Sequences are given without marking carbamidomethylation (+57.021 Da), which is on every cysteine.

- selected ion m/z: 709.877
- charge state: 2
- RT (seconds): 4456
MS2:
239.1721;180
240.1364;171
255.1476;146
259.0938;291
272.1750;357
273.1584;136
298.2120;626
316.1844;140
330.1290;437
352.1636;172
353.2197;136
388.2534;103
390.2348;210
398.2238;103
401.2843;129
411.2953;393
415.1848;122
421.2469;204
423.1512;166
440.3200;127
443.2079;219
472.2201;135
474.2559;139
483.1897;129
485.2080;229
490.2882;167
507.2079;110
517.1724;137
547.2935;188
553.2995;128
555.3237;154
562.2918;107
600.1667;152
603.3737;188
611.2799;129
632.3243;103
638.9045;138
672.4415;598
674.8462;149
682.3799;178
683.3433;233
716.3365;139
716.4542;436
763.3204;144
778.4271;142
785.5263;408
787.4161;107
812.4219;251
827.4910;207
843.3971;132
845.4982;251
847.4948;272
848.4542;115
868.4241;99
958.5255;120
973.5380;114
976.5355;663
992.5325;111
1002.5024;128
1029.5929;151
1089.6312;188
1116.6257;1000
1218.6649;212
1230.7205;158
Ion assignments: 490.29 y4; 603.37 y5; 716.45 y6; 845.50 y7; 976.54 y8; 1089.63 y9; 1218.66 y10; 330.13 b3; 443.21 b4; 827.49 y7-H2O; 958.53 y8-H2O
Candidate: (ac)-ASELMELLTLEK [strong]
Molecular formula: C62H107N13O22S
Intensity explained: 23%
Backbone bonds with an ion: 7 of 11
Stretches of unproven order: A1-S2, T9-K12

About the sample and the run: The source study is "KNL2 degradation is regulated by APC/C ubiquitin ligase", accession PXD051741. The sample was obtained from Arabidopsis thaliana. Sample conditions: extract: IgG bead affinity purification, in-gel tryptic digest. Protease: trypsin. The mass spectrometer was maXis.